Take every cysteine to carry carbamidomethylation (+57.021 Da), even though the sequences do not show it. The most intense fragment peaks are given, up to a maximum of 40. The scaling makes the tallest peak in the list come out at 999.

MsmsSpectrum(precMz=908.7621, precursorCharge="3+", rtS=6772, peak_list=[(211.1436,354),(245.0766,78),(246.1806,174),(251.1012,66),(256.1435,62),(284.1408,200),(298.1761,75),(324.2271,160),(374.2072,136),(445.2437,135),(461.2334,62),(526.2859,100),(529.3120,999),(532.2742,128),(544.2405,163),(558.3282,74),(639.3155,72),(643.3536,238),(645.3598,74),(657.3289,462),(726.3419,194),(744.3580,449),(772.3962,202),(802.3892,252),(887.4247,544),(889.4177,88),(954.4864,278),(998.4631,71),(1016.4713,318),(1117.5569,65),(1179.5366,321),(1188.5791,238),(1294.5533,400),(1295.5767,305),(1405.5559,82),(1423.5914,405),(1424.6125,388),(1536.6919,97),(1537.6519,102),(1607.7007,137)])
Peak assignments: {"int PL": 211.1436, "int ED": 245.0766, "y2": 246.1806, "int PW-CO": 256.1435, "int PW": 284.1408, "int LSP": 298.1761, "int PLL": 324.2271, "int PLY": 374.2072, "int PLYA": 445.2437, "y4": 529.3120, "b5": 544.2405, "int PLYAL": 558.3282, "b6-H2O": 639.3155, "y5": 643.3536, "b6": 657.3289, "b7-H2O": 726.3419, "b7": 744.3580, "y6": 772.3962, "y7": 887.4247, "b9": 954.4864, "y8-H2O": 998.4631, "y8": 1016.4713, "b10": 1117.5569, "y9": 1179.5366, "b11": 1188.5791, "y10": 1294.5533, "y11": 1423.5914, "y12": 1536.6919, "y13": 1607.7007}
Peptide: MSDPLLSPLYALEDYEDENPWVK
Confidence in the match: very strong
Modifications: none
Precursor error: -1.2 ppm
Explained intensity: 81%
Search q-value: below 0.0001
From protein: Alpha/beta hydrolase fold-3 domain-containing protein (SMACR_08407, A0A8S8ZLY1)
Position in protein: 272-294
Organism: Sordaria macrospora
Precursor neutral mass: 2723.264 Da
Residues whose order the peaks leave open: M1-L5, P8-L9, P20-W21, V22-K23

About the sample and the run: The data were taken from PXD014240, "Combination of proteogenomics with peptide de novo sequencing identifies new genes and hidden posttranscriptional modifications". The sample was obtained from Sordaria macrospora. Recorded for this sample: strain: R19027 (wild type); genotype: wild type; genome: PRJNA391581; material: mycelium; time: 7 days; medium: BMM liquid medium; method: trypsin digestion, pH 8. Protein digestion was performed with trypsin.